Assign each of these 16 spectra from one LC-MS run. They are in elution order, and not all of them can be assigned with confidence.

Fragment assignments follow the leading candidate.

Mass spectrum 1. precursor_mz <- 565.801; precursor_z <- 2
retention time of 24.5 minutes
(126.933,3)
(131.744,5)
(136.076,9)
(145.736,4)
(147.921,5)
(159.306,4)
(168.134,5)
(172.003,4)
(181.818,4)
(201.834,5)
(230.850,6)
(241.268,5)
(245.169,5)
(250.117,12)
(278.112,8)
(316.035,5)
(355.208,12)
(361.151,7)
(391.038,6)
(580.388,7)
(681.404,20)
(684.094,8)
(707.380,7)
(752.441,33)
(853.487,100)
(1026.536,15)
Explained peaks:
355.208,y3
681.404,y6
752.441,y7
853.487,y8
278.112,b2
361.151,b3-H2O
250.117,a2
136.076,imm Y
Call: NYTANLVHAK, probability 90%
Modified residues: none
Explained intensity: 66%
Protein: Protein map (map, Q99QS1)
Location: 344-353

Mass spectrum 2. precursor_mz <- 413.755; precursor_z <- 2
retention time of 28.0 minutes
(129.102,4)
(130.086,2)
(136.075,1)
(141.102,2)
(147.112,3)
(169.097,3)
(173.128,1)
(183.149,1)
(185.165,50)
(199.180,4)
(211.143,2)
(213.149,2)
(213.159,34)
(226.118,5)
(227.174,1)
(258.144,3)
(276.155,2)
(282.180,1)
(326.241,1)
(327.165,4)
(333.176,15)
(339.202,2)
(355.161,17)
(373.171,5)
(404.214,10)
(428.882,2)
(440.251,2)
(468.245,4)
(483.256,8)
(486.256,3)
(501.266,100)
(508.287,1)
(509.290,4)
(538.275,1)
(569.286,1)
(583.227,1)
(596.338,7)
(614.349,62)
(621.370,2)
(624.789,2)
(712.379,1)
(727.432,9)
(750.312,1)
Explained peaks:
147.112,y1
276.155,y2
333.176,y3
404.214,y4
501.266,y5
614.349,y6
727.432,y7
213.159,b2
326.241,b3
129.102,y1-H2O
130.086,y1-NH3
258.144,y2-H2O
483.256,y5-H2O
596.338,y6-H2O
185.165,a2
141.102,int(PA-CO)
169.097,int(PA)
183.149,int(IP-CO)
199.180,int(II-CO)
211.143,int(IP)
226.118,int(PAG)
227.174,int(II)
282.180,int(IPA)
339.202,int(IPAG)
355.161,int(PAGE)
Call: VIIPAGEK, probability 99%
Modified residues: none
Explained intensity: 90%
Protein: 3-dehydroquinate synthase (aroB, P63617)
Location: 62-69

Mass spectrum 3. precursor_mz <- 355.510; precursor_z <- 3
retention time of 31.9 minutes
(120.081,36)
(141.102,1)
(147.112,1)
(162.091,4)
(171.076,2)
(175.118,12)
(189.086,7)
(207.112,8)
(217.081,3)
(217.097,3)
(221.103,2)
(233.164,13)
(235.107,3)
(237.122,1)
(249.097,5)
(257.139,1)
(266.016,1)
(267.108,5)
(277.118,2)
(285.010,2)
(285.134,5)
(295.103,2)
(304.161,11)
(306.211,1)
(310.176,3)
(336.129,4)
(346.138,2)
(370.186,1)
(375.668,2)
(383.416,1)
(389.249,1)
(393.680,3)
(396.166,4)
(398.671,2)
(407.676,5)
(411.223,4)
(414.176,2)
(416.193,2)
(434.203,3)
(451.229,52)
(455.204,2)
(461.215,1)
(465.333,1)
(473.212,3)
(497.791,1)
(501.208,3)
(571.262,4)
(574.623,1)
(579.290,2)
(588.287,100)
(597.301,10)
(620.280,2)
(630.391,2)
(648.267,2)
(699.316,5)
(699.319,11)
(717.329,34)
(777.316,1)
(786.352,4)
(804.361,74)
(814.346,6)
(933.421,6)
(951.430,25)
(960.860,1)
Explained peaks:
175.118,y1
304.161,y2
451.229,y3
588.287,y4
717.329,y5
804.361,y6
951.430,y7
434.203,y3-NH3
571.262,y4-NH3
699.319,y5-H2O
786.352,y6-H2O
393.680,y6-H2O++
933.421,y7-H2O
233.164,a2
189.086,int(SE-CO)
207.112,int(FS-CO)
217.081,int(SE)
217.097,int(FS-H2O)
235.107,int(FS)
249.097,int(EH-H2O)
257.139,int(HF-CO)
267.108,int(EH)
277.118,int(FE)
285.134,int(HF)
396.166,int(EHF-H2O)
414.176,int(EHF)
501.208,int(FSEH)
120.081,imm F
Call: LFSEHFER, probability 99%
Modified residues: none
Explained intensity: 84%

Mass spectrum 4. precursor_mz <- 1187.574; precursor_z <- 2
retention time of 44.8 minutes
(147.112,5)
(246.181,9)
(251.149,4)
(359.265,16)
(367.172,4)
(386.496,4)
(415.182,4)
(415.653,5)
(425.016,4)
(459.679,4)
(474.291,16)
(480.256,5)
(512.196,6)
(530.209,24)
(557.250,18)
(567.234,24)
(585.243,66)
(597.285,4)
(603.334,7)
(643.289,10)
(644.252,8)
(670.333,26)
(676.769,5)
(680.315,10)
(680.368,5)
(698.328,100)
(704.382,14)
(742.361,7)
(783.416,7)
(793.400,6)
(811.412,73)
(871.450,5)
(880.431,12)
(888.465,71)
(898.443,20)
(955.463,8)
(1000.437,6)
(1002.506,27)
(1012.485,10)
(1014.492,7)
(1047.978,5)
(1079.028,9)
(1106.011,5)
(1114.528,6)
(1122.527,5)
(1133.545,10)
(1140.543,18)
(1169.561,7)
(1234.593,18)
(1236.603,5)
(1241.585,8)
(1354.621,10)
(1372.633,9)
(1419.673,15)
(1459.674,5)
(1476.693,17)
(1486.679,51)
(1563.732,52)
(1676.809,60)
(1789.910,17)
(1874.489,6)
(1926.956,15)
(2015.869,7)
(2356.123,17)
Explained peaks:
147.112,y1
246.181,y2
359.265,y3
474.291,y4
603.334,y5
704.382,y6
888.465,y8
1002.506,y9
1133.545,y10
1234.593,y11
1419.673,y13
1476.693,y14
1563.732,y15
1676.809,y16
1789.910,y17
1926.956,y18
585.243,b6
698.328,b7
811.412,b8
898.443,b9
955.463,b10
1012.485,b11
1140.543,b12
1241.585,b13
1372.633,b14
1486.679,b15
2015.869,b20
1459.674,y14-NH3
567.234,b6-H2O
680.315,b7-H2O
793.400,b8-H2O
880.431,b9-H2O
1122.527,b12-H2O
1354.621,b14-H2O
1106.011,b22-NH3++
557.250,a6
670.333,a7
783.416,a8
251.149,int(HI)
367.172,int(GATH)
415.182,int(PSTE)
530.209,int(PSTED)
643.289,int(PSTEDI)
Call: SMGATHIISGGQTMNPSTEDIVK, probability 99%
Modified residues: none
Explained intensity: 88%
Protein: Uncharacterized protein SAV1226 (SAV1226, Q99UP2)
Location: 350-372

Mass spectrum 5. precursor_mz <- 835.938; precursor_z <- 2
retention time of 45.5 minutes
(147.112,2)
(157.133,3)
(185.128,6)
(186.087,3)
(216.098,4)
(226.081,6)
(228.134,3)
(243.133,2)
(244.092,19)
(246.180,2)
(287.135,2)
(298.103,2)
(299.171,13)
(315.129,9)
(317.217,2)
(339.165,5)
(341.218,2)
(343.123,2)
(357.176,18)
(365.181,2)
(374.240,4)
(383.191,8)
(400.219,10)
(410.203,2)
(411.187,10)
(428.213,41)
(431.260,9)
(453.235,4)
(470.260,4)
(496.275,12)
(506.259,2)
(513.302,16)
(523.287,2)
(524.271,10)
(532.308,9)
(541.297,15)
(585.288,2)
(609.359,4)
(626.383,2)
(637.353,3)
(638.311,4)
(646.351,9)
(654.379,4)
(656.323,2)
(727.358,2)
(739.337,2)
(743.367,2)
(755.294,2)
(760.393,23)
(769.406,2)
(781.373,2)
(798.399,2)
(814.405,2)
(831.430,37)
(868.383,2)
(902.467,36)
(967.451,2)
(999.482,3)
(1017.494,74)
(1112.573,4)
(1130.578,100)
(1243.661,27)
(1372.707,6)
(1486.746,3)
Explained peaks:
147.112,y1
246.180,y2
317.217,y3
374.240,y4
431.260,y5
532.308,y6
646.351,y7
760.393,y8
831.430,y9
902.467,y10
1017.494,y11
1130.578,y12
1243.661,y13
1372.707,y14
1486.746,y15
185.128,b2
299.171,b3
428.213,b4
541.297,b5
654.379,b6
769.406,b7
743.367,y8-NH3
814.405,y9-NH3
999.482,y11-H2O
1112.573,y12-H2O
410.203,b4-H2O
411.187,b4-NH3
523.287,b5-H2O
524.271,b5-NH3
637.353,b6-NH3
157.133,a2
400.219,a4
513.302,a5
626.383,a6
186.087,int(AN)
216.098,int(NT)
226.081,int(NE-H2O)
228.134,int(GAV)
243.133,int(EI)
244.092,int(NE)
287.135,int(TGGA)
315.129,int(ANE)
339.165,int(NEI-H2O)
357.176,int(NEI)
470.260,int(NEIL)
Call: LANEILDAANNTGGAVK, probability 99%
Modified residues: none
Explained intensity: 91%
Protein: Small ribosomal subunit protein uS7 (rpsG, P66615)
Location: 120-136

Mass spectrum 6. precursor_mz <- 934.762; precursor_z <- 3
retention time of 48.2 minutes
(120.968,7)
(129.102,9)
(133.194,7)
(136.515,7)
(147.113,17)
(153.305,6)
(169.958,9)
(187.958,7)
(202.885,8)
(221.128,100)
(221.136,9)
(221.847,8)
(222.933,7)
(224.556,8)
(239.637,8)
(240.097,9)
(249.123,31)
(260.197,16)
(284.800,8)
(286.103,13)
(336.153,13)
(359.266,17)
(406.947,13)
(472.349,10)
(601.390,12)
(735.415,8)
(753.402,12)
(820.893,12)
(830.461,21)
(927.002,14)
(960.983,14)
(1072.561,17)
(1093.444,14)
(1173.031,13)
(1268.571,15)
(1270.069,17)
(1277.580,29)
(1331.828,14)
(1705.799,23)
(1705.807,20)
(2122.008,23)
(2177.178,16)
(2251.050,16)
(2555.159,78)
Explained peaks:
147.113,y1
260.197,y2
359.266,y3
472.349,y4
601.390,y5
830.461,y7
1072.561,y9
1705.807,y14
2122.008,y18
2251.050,y19
1277.580,y22++
249.123,b2
336.153,b3
129.102,y1-H2O
1268.571,y22-H2O++
221.128,a2
Call: TFSSEESNSKPFMEENQNDEIVIK, probability 99%
Modified residues: none
Explained intensity: 50%

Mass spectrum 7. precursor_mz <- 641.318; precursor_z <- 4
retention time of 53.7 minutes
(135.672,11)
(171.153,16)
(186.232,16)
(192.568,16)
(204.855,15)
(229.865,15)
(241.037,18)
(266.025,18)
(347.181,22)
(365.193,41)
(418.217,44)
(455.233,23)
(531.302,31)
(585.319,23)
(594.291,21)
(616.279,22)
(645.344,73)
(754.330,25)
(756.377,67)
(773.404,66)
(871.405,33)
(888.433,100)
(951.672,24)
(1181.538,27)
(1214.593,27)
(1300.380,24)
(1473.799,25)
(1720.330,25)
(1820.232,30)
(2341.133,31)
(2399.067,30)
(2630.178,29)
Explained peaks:
418.217,y3
531.302,y4
645.344,y5
773.404,y6
888.433,y7
365.193,b3
1214.593,b11
756.377,y6-NH3
871.405,y7-NH3
347.181,b3-H2O
Call: HNIPVSINHDSPYSIDQNLWGR, probability 90%
Modified residues: none
Explained intensity: 51%
Protein: Argininosuccinate synthase (argG, P63644)
Location: 160-181

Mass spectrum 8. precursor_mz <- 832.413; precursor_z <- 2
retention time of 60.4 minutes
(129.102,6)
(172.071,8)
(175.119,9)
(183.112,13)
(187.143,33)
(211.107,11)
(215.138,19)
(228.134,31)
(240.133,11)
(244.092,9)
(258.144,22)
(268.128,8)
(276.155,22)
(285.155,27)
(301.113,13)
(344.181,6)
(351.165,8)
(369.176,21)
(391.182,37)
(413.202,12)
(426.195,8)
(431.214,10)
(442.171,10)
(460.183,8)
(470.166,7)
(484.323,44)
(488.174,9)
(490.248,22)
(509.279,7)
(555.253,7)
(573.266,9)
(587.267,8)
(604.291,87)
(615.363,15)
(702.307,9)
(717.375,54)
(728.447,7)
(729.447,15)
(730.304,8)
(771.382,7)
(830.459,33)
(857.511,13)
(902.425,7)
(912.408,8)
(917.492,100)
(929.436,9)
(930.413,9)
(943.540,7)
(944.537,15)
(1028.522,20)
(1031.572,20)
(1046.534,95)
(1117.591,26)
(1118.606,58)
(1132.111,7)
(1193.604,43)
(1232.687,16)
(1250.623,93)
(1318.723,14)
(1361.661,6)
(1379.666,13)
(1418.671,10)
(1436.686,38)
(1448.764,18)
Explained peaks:
276.155,y2
391.182,y3
490.248,y4
604.291,y5
717.375,y6
830.459,y7
917.492,y8
1046.534,y9
1193.604,y10
1250.623,y11
1379.666,y12
1436.686,y13
228.134,b2
285.155,b3
129.102,y1-H2O
258.144,y2-H2O
587.267,y5-NH3
1028.522,y9-H2O
1361.661,y12-H2O
1418.671,y13-H2O
211.107,b2-NH3
268.128,b3-NH3
730.304,b7-NH3
929.436,b9-H2O
930.413,b9-NH3
172.071,int(NG)
244.092,int(GEG)
301.113,int(NGE)
Call: LNGEGFESLINVDEK, probability 99%
Modified residues: none
Explained intensity: 62%
Protein: PTS system glucoside-specific EIICBA component (glcB, Q99R97)
Location: 620-634

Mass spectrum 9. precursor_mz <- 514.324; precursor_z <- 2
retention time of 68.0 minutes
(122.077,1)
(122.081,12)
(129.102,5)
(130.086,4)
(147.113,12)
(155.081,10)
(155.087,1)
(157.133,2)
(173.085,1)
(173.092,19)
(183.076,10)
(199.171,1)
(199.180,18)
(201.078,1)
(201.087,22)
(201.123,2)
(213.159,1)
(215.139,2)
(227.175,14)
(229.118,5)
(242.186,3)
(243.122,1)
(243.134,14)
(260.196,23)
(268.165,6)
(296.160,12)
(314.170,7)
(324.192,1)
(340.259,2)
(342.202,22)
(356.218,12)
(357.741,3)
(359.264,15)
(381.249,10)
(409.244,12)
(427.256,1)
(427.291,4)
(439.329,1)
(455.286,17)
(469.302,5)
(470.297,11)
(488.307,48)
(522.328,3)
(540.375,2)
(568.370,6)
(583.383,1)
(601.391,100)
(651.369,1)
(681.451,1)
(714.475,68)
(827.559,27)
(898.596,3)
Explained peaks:
147.113,y1
260.196,y2
359.264,y3
488.307,y4
601.391,y5
714.475,y6
357.741,y6++
827.559,y7
898.596,y8
201.087,b2
314.170,b3
427.256,b4
129.102,y1-H2O
130.086,y1-NH3
242.186,y2-H2O
470.297,y4-H2O
583.383,y5-H2O
183.076,b2-H2O
296.160,b3-H2O
409.244,b4-H2O
522.328,b5-H2O
651.369,b6-H2O
173.092,a2
199.180,int(LL-CO)
201.123,int(EV-CO)
213.159,int(VL)
215.139,int(IE-CO)
227.175,int(LL)
229.118,int(EV)
243.134,int(IE)
324.192,int(IEV-H2O)
340.259,int(LLI)
342.202,int(IEV)
356.218,int(LIE)
455.286,int(LIEV)
469.302,int(LLIE)
Call: EALLIEVLK, probability 99%
Modified residues: none
Explained intensity: 89%

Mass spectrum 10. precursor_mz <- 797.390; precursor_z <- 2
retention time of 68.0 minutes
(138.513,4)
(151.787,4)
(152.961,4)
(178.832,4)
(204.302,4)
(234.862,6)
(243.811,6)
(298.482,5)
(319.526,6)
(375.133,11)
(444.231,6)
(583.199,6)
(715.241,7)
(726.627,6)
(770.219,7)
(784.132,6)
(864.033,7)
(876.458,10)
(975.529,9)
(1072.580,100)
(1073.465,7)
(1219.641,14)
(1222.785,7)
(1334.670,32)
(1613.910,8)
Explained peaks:
876.458,y7
975.529,y8
1072.580,y9
1219.641,y10
1334.670,y11
375.133,b3
Call: MQDFPVEIQLMSR, probability 90%
Modified residues: none
Explained intensity: 62%
Protein: Transcription-repair-coupling factor (mfd, Q99WA0)
Location: 691-703

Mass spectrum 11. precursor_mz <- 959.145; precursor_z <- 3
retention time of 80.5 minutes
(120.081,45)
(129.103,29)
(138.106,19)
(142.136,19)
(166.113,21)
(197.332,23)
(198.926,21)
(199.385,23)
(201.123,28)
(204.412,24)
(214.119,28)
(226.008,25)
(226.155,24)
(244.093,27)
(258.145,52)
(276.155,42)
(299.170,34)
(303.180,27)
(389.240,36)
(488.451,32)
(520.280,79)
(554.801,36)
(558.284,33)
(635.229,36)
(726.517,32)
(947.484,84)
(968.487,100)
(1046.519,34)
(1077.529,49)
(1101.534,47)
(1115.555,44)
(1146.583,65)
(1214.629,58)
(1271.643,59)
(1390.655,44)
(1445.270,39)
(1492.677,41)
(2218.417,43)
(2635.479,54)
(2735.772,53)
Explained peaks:
276.155,y2
389.240,y3
520.280,y4
947.484,y8
1146.583,y10
1390.655,y12
968.487,b8
1115.555,b9
558.284,b9++
1214.629,b10
1271.643,b11
129.103,y1-H2O
258.145,y2-H2O
120.081,imm F
Call: IM(+15.99)TEHLNIFVGLTDEAQNAEIMIEK, probability 90%
Modified residues: oxidation on M2
Explained intensity: 48%
Protein: DNA-directed RNA polymerase subunit alpha (rpoA, P66705)
Location: 216-240

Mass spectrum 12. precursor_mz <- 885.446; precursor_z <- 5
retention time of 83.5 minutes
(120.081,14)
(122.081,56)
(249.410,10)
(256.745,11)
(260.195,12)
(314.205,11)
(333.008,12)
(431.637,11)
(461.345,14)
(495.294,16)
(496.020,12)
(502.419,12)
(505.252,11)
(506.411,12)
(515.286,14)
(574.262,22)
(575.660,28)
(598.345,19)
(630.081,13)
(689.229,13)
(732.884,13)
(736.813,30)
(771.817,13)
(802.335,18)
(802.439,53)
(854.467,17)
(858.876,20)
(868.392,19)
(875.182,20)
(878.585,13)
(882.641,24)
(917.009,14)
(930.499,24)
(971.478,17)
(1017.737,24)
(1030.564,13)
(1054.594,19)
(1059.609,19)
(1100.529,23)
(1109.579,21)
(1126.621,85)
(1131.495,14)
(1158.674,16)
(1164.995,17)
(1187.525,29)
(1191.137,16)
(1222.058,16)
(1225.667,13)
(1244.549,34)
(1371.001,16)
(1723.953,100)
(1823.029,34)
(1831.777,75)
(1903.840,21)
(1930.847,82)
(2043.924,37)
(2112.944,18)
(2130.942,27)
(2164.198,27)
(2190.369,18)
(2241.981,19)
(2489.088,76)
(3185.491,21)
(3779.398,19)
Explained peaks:
260.195,y2
802.439,y8
930.499,y9
515.286,y10++
1126.621,y11
1723.953,y16
1823.029,y17
2164.198,y21
574.262,b5
736.813,b12++
802.335,b13++
858.876,b14++
1831.777,b15
1930.847,b16
2043.924,b17
2130.942,b18
1187.525,b21++
1244.549,b22++
2112.944,b18-H2O
2241.981,b19-H2O
598.345,int(PHIHL)
120.081,imm F
Call: FTTSHPWDFTDHMIDVISEGGNIVPHIHLPVQSGNNAVLK, probability 90%
Modified residues: none
Explained intensity: 50%
Protein: tRNA-2-methylthio-N(6)-dimethylallyladenosine synthase (miaB, Q99UI1)
Location: 300-339

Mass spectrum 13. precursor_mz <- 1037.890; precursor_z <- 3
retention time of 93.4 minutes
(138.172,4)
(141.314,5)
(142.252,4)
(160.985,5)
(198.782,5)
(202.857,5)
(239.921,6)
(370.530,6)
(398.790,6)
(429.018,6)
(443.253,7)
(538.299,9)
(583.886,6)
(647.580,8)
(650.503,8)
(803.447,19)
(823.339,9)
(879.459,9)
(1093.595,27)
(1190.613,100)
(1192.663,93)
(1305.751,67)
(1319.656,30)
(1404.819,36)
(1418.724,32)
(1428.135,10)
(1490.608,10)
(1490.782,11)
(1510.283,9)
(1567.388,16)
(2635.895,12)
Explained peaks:
1190.613,y10
1319.656,y11
1418.724,y12
879.459,b8
1093.595,b10
1192.663,b11
1305.751,b12
1404.819,b13
538.299,b10-H2O++
Call: RPPVSNIDTLVIVMSAVEPNFSTQLLDR, probability 90%
Modified residues: none
Explained intensity: 70%
Protein: Small ribosomal subunit biogenesis GTPase RsgA (rsgA, P67681)
Location: 68-95

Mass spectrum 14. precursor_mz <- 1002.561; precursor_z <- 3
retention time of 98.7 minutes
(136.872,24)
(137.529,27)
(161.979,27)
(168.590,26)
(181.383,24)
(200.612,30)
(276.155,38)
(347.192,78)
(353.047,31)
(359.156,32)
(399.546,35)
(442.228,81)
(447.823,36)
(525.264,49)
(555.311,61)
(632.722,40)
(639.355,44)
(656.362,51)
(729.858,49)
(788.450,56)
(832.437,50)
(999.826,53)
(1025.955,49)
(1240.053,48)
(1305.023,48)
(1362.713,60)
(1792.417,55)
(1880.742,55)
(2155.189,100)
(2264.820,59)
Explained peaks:
276.155,y2
347.192,y3
788.450,y7
442.228,b5
555.311,b6
656.362,b7
Call: EIAGAITPVPGGVGPLTITM(+15.99)VLNNTLLAEK, probability 60%; alternatively anything else, probability 40%

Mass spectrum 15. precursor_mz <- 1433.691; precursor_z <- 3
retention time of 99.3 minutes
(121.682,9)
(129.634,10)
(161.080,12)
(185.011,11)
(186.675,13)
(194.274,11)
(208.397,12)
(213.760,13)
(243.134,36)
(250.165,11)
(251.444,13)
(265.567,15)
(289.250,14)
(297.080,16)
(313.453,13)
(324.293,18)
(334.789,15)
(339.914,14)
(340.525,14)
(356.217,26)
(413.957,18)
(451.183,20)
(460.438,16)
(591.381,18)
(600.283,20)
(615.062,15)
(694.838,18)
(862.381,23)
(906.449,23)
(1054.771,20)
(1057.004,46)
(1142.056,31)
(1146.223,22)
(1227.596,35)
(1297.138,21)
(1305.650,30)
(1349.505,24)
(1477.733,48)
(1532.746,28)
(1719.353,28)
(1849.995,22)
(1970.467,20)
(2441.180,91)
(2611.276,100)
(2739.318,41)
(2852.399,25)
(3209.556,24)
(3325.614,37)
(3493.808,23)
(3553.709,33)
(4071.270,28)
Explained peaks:
1227.596,y10
1305.650,y24++
2739.318,y25
2852.399,y26
3209.556,y29
1719.353,y31++
243.134,b2
356.217,b3
600.283,b5
862.381,b7
1297.138,y24-NH3++
1532.746,y28-NH3++
Call: LEIEDFDLDQQTLEGISAGIVSDHFADIYDNAYEAILR, probability 60%; alternatively anything else, probability 40%

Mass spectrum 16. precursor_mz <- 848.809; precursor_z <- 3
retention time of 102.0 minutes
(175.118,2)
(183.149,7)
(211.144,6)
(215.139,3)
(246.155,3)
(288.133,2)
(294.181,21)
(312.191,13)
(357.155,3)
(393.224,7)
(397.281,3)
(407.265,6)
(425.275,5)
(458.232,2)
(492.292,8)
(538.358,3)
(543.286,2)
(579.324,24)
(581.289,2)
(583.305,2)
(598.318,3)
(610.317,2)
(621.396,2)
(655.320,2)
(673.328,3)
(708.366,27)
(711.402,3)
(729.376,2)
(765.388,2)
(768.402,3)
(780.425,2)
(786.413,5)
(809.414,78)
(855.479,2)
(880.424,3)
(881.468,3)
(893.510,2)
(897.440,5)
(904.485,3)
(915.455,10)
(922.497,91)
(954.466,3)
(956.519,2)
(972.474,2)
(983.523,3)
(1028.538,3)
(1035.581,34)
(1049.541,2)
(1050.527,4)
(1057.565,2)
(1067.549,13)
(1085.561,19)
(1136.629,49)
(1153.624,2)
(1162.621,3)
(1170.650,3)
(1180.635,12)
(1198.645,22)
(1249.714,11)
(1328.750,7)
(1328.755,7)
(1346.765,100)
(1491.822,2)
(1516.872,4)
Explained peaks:
175.118,y1
246.155,y2
393.224,y3
492.292,y4
579.324,y5
708.366,y6
809.414,y7
922.497,y8
1035.581,y9
1136.629,y10
1249.714,y11
1346.765,y12
1516.872,y14
288.133,b2
673.328,b6
786.413,b7
915.455,b8
1028.538,b9
1085.561,b10
1198.645,b11
904.485,y8-H2O
1328.755,y12-H2O
1170.650,y22-H2O++
357.155,b3-H2O
655.320,b6-H2O
768.402,b7-H2O
897.440,b8-H2O
1067.549,b10-H2O
1180.635,b11-H2O
1491.822,b14-H2O
1057.565,a10
183.149,int(IP-CO)
211.144,int(IP)
215.139,int(LT)
294.181,int(PLT-H2O)
312.191,int(PLT)
425.275,int(IPLT)
538.358,int(PLTII)
Call: WTSINALELGIPLTIITESVFAR, probability 98%
Modified residues: none
Explained intensity: 90%
Protein: 6-phosphogluconate dehydrogenase, decarboxylating (gnd, Q931R3)
Location: 264-286

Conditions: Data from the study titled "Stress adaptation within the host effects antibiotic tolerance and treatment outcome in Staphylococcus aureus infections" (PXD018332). The sample was prepared from Staphylococcus aureus. The study asks how host-mediated stress (acidic pH, neutrophils, murine abscesses) and antibiotic treatment promote antibiotic-tolerant persisters in Staphylococcus aureus. Proteomics of insoluble protein fractions was used to link protein aggregation with dormancy and regrowth. Sample conditions: extract: insoluble protein fraction, trypsin digest. Protease used: trypsin. The mass spectrometer was Q Exactive.